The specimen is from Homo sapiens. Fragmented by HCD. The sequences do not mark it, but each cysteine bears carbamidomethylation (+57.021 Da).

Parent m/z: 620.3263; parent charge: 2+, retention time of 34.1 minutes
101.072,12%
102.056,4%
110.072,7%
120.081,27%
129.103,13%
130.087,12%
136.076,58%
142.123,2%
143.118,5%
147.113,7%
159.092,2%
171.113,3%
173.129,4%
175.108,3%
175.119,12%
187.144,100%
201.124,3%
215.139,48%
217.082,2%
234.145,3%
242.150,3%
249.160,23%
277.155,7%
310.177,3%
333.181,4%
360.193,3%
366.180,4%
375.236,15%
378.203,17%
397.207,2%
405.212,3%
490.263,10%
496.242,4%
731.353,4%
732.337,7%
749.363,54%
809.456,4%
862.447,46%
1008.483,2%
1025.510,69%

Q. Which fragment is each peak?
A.
187.144,a2
1025.510,y8
136.076,imm. Y
749.363,y6
215.139,b2
862.447,y7
249.160,internal-LY-CO
378.203,b3
375.236,y3
175.119,y1
101.072,imm. Q
490.263,y4
277.155,internal-LY
732.337,y6-NH3
731.353,y6-H2O
366.180,y6-H2O^2
173.129,internal-SL-CO
405.212,internal-YLQ
242.150,internal-LQ
201.124,internal-SL
360.193,b3-H2O
1008.483,y8-NH3

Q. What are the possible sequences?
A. TLYLQMN(deam)SLR, 99%

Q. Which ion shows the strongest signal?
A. The ion at m/z 187.144 is a2, corresponding to the first 2 residues (TL), charge 1+, minus CO.